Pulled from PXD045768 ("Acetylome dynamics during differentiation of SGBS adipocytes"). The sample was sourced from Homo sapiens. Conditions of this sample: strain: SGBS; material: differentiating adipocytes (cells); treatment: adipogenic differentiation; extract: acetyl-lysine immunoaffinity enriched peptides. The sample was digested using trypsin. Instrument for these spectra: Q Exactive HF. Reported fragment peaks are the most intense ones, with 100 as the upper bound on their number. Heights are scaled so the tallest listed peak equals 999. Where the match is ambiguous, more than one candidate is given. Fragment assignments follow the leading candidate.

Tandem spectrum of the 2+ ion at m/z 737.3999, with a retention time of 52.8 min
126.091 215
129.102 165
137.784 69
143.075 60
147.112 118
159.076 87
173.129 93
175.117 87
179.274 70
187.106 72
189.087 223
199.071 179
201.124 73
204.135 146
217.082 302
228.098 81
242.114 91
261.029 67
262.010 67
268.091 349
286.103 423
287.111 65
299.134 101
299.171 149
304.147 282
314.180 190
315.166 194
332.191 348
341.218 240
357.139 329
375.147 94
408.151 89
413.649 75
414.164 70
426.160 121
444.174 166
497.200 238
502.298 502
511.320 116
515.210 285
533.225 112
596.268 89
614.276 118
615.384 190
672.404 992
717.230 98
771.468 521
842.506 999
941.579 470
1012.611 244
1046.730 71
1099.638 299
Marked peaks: 126.091 (immonium K(ac)-NH3), 129.102 (y1-H2O), 147.112 (y1), 159.076 (int. SA), 187.106 (y2-NH3), 189.087 (a2), 199.071 (b2-H2O), 204.135 (y2), 217.082 (b2), 286.103 (b3-H2O), 299.171 (int. K[Acetyl]Q), 314.180 (y3-H2O), 315.166 (y3-NH3), 332.191 (y3), 341.218 (int. GLK[Acetyl]), 357.139 (b4-H2O), 375.147 (b4), 444.174 (b5-H2O), 502.298 (y4), 515.210 (b6-H2O), 533.225 (b6), 614.276 (b7-H2O), 615.384 (y5), 672.404 (y6), 771.468 (y7), 842.506 (y8), 941.579 (y9), 1012.611 (y10), 1099.638 (y11)
Ranking:
1. DTSASAVAVGLK[Acetyl]QGK	0.99
Modified residues: acetylation on K12
Chemical formula: C62H108N18O23
Error: +1.2 ppm
Backbone bonds with an ion: 12 of 14
Species: Homo sapiens
Precursor neutral mass: 1472.785 Da